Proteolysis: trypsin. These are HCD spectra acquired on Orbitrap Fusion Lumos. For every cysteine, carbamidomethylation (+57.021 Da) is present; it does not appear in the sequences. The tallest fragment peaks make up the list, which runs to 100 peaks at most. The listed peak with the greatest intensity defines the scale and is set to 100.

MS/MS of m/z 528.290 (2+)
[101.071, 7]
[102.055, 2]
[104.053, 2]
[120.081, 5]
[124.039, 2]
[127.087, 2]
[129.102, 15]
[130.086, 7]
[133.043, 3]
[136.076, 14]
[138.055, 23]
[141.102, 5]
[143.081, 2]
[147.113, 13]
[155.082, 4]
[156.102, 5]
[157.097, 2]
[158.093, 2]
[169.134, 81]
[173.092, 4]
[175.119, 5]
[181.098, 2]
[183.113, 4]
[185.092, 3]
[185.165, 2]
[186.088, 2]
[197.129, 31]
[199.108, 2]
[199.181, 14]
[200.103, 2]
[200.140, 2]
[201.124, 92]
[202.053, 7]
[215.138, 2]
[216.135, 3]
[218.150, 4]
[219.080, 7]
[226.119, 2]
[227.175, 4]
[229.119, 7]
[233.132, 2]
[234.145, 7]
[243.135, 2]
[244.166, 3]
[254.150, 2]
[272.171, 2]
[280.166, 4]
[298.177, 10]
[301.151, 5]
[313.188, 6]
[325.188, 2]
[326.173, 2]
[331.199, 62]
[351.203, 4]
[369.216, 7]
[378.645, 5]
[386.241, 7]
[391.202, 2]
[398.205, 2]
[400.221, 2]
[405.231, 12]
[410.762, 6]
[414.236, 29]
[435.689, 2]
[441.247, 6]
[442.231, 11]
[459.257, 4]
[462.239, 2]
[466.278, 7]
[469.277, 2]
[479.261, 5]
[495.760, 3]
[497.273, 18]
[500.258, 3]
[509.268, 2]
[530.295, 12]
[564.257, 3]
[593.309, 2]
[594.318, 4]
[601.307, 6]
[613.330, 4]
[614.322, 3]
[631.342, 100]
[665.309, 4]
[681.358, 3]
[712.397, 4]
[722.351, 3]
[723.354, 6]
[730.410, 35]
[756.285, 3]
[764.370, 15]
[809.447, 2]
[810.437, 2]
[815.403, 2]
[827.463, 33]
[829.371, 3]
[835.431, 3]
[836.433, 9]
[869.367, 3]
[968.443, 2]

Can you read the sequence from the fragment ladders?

The neutral mass calculated from the precursor m/z 528.290 and charge 2+ is 1054.565 Da.

y ions: C-terminus first, starting mass water plus a proton (19.018):
y1 147.113: +128.095 = K
y2 234.145: +87.032 = S
y3 331.199: +97.054 = P
y4 459.257: +128.058 = Q
y5 530.295: +71.038 = A
y6 631.342: +101.047 = T
y7 730.410: +99.068 = V
y8 827.463: +97.053 = P
Delta mass, final y ion to intact peptide (MH+): 228.11 = possibly D + L/I, or E + V, or M + P

b series read N-terminus first; origin at a proton (1.007):
b2 229.119: +228.112 = possibly D + L/I, or E + V, or M + P
b3 326.173: +97.054 = P

So far the sequence reads <228.112>PVTAQPSK, with masses in place of the unread parts.

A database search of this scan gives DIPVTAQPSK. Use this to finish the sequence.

228.112 = DI (calculated 228.111)
Calculated mass 1054.566 Da; observed 1054.565 Da.

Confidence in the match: 99%
Matched peaks:
  631.342 y6
  201.124 a2
  169.134 internal-PV-CO
  331.199 y3
  730.410 y7
  827.463 y8
  197.129 internal-PV
  414.236 y8^2
  497.273 internal-PVTAQ
  129.102 y1-H2O
  147.113 y1
  530.295 y5
  405.231 y8-H2O^2
  442.231 y4-NH3
  298.177 a3
  369.216 internal-PVTA
  229.119 b2
  101.071 imm. Q
  130.086 y1-NH3
  234.145 y2
  441.247 y4-H2O
  313.188 y3-H2O
  301.151 internal-TAQ
  155.082 internal-TA-H2O
  613.330 y6-H2O
  459.257 y4
  712.397 y7-H2O
  173.092 internal-TA
  614.322 y6-NH3
  216.135 y2-H2O
  185.092 internal-PS
  400.221 internal-VTAQ
  200.103 internal-AQ
  226.119 internal-QP
  326.173 b3
  157.097 internal-PS-CO
  398.205 internal-TAQP
  810.437 y8-NH3
  809.447 y8-H2O